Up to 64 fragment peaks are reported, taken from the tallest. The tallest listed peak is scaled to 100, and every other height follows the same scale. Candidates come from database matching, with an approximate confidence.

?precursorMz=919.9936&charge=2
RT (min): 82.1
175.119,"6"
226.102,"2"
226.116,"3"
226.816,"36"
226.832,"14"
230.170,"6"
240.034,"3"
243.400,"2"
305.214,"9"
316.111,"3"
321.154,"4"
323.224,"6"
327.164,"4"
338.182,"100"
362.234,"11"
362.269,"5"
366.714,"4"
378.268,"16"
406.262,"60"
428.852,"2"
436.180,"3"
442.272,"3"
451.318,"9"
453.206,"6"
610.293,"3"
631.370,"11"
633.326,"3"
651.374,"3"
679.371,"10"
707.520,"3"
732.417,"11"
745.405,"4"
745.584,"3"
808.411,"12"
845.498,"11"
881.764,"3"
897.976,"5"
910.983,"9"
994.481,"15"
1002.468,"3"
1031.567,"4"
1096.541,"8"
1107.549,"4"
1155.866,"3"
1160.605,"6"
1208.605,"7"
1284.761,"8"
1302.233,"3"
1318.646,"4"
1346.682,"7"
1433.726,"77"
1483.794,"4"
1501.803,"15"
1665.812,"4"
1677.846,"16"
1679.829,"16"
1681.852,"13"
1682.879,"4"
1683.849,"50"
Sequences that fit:
* (tmtpro)-TPQTIGEELLDYR (secure, 99%)
Monoisotopic mass: 1837.9746 Da
Backbone bonds with an ion: 9 of 12
Neutral mass: 1837.973 Da
Stretches of unproven order: P2-Q3, G6-E7
Explained peaks:
175.119 → y1
338.182 → y2
453.206 → y3
679.371 → y5
808.411 → y6
994.481 → y8
1107.549 → y9
1208.605 → y10
1433.726 → y12
406.262 → b1
631.370 → b3
732.417 → b4
845.498 → b5
1031.567 → b7
1160.605 → b8
1501.803 → b11
321.154 → y2-NH3
436.180 → y3-NH3
1318.646 → y11-H2O
1483.794 → b11-H2O
378.268 → a1
910.983 → precursor-H2O^2
226.116 → internal-PQ
316.111 → internal-GEE
327.164 → internal-PQT
305.214 → whole tag

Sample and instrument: Digestion protease: trypsin. Spectra were acquired on Orbitrap Fusion Lumos.